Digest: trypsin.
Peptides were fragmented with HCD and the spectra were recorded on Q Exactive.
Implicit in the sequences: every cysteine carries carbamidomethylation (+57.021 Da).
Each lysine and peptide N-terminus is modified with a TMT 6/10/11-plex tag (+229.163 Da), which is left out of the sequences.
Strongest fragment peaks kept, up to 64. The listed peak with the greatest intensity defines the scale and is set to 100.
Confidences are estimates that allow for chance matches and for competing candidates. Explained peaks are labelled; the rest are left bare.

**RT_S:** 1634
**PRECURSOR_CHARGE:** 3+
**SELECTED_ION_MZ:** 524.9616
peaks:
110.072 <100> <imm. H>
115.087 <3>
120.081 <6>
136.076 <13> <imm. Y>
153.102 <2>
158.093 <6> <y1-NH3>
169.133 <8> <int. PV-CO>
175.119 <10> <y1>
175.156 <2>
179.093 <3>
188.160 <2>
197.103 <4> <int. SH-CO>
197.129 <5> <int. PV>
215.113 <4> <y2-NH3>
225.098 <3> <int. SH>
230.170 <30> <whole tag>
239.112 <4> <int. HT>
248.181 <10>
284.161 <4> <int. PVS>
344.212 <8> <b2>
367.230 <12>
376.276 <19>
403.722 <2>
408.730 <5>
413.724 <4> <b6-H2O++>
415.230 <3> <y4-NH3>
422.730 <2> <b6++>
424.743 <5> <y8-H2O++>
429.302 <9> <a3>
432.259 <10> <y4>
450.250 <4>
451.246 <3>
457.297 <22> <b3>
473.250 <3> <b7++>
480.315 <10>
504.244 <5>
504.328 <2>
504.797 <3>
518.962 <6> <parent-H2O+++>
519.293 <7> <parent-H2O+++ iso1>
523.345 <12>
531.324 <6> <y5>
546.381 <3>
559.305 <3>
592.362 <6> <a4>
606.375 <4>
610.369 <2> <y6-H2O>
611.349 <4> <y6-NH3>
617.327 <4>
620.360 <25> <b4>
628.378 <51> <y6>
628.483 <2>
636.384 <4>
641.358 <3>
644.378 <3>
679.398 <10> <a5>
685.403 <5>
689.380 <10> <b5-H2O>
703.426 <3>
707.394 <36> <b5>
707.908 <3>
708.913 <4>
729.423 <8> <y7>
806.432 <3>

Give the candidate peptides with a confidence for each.
1) GGIYSHTPVSLGR 99%

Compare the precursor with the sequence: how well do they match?
Calculation gives m/z 524.9614, hence an error of +0.4 ppm.